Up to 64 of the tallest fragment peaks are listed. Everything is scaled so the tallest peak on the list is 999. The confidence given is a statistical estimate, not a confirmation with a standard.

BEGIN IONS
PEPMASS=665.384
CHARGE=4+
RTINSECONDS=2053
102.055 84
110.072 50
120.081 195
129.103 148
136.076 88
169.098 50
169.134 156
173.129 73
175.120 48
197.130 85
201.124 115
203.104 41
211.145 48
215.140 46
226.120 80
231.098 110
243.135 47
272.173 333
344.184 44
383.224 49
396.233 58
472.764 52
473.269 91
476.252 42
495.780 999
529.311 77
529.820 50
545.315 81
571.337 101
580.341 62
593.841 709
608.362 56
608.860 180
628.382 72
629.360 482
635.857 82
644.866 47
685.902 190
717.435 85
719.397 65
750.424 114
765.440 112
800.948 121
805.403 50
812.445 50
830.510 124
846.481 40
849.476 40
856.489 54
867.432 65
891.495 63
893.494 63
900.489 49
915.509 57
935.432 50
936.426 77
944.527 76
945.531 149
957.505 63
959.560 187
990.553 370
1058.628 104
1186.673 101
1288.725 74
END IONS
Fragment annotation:
102.06	imm E
110.07	imm H
120.08	imm F
169.10	int. AP
169.13	int. PV-CO
173.13	a2
175.12	y1
197.13	int. PV
201.12	b2
203.10	int. TE-CO
215.14	int. LE-CO
226.12	int. PQ
231.10	int. TE
243.14	int. LE
272.17	y2
344.18	int. TEI
383.22	y6²⁺
396.23	y10³⁺
476.25	b4
495.78	y8²⁺
529.31	y4
529.82	b9²⁺
545.32	y9²⁺
571.34	b10-H2O²⁺
580.34	b10²⁺
593.84	y10²⁺
628.38	y5
629.36	y11²⁺
635.86	b11-H2O²⁺
644.87	b11²⁺
685.90	y12²⁺
717.44	b6
750.42	y13²⁺
765.44	y6
800.95	y14²⁺
830.51	b7
893.49	y7
959.56	b8
990.55	y8
1058.63	b9
1186.67	y10
1288.73	b11
Best hit: LSFQKLLEVTEIAPVPQHVKEPR (99%)
Modifications: none; Theoretical neutral mass: 2657.4905 Da; Share of listed intensity explained: 79%; Backbone bonds with an ion: 18 of 22; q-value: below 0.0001; Protein: Sulfite reductase, dissimilatory-type subunit alpha (dsvA, P45574); Residues: 386-408; Protein's organism: Nitratidesulfovibrio vulgaris; Observed mass: 2657.507 Da; Stretches of unproven order: L1-S2, F3-Q4, K5-L6, K20-E21

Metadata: The study's record names Nitratidesulfovibrio vulgaris str. Hildenborough and Methanococcus maripaludis S2. Sample details: material: whole cells; medium: CCMA medium, anaerobic, 37 °C; time: stationary phase. The protease used was trypsin. MS instrument: Orbitrap Exploris 480 | fragmentation: HCD.